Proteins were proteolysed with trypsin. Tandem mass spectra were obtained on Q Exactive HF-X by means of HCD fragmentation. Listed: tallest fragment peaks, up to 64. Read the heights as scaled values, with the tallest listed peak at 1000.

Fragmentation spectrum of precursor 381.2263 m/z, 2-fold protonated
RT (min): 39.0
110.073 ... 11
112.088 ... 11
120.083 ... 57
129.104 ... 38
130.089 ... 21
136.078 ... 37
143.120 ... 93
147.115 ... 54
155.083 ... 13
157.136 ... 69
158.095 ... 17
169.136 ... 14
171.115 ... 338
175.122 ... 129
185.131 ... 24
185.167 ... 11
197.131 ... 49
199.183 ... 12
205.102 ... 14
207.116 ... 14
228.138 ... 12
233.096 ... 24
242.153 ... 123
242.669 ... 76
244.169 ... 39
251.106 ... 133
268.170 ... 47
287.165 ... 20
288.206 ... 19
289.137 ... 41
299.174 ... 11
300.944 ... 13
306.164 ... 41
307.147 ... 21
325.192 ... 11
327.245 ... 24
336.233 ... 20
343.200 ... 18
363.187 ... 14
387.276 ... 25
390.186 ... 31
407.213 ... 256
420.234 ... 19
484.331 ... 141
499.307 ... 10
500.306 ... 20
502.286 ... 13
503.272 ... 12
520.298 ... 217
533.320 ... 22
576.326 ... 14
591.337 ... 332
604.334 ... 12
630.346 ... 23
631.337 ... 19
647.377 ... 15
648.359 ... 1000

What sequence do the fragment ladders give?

Precursor record: m/z 381.2263 | charge 2+ | neutral mass 760.438 Da.

y series | from C-terminus | start H2O + H+ (19.018):
y1 175.122: +156.104 = R
y2 306.164: +131.042 = M
y3 407.213: +101.049 = T
y4 520.298: +113.085 = L/I
y5 591.337: +71.039 = A
y6 648.359: +57.022 = G
Spacing between the final y ion and MH+: 113.09 = L/I

b ladder, starting at 1.007 for a proton, read from the N-terminus:
b2 171.115: +170.108 = a gap that may be A + V, or G + L/I (this step gives no order)
b3 242.153: +71.038 = A

The peptide assignment is LGALTMR, for which the calculated mass is 760.427 Da. The ladders do not distinguish L from I.

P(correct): 99%
Explained peaks: [(648.359, "y6"), (171.115, "b2"), (591.337, "y5"), (407.213, "y3"), (520.298, "y4"), (175.122, "y1"), (242.153, "b3"), (143.120, "a2"), (157.136, "int AL-CO"), (289.137, "y2-NH3"), (306.164, "y2"), (390.186, "y3-NH3"), (185.131, "int AL"), (630.346, "y6-H2O"), (287.165, "y5-H2O^2"), (631.337, "y6-NH3"), (343.200, "int GALT"), (158.095, "y1-NH3"), (502.286, "y4-H2O"), (503.272, "y4-NH3"), (112.088, "immonium R-NH3")]